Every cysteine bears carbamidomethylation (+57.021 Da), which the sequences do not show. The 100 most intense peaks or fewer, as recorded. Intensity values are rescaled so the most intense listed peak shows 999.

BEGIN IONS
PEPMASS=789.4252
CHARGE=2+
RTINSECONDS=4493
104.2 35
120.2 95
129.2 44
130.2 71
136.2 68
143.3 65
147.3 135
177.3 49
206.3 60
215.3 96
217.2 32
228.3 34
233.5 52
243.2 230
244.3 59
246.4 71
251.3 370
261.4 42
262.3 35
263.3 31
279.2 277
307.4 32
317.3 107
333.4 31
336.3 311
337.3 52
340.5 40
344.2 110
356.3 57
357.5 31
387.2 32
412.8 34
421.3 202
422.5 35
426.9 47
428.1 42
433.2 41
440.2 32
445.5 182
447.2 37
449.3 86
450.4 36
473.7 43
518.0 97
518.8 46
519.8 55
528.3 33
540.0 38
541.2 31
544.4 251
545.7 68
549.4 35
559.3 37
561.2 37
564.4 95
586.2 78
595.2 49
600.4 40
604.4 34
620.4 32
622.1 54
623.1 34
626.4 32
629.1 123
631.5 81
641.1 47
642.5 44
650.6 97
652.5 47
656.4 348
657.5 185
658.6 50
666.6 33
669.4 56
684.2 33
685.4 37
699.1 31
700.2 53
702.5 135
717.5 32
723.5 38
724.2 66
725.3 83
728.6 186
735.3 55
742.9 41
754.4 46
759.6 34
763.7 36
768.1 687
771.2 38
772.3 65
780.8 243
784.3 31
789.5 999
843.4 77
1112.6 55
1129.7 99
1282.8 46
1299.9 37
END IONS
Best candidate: MFGIDK(carb)DAIVQAVK
Assignment confidence: 90%
Chemical formula: C70H116N18O21S
Error: +4.8 ppm
Intensity explained: 40%
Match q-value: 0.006
Taxon: Mus musculus
Observed mass: 1576.836 Da
Order taken from the database: K6-D7
Marked peaks:
120.2 Imm-F
129.2 y1-H2O
130.2 y1-NH3
147.3 y1
228.3 y2-H2O
246.4 y2
251.3 a2
279.2 b2
317.3 y3
336.3 b3
421.3 a4
445.5 y4
449.3 b4
450.4 b4 iso1
518.0 b9^2
544.4 y5
564.4 b5
631.5 b11^2
650.6 y12^2
657.5 y6
658.6 y6 iso1
717.5 b6-H2O
724.2 y13^2
728.6 y7
780.8 parent-H2O^2
1112.6 y10-NH3
1129.7 y10
1282.8 y12-NH3
1299.9 y12

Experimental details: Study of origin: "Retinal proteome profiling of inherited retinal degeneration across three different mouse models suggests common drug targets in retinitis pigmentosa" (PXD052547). The sample comes from Mus musculus. Conditions of this sample: material: retina; genotype: RhoP23H/WT heterozygous; health: retinitis pigmentosa model (autosomal dominant). The peptides come from proteins digested with trypsin. The measurements used Orbitrap Fusion Lumos as the mass spectrometer and HCD for fragmentation. Fragment masses are of low resolution, good to about 0.5 m/z.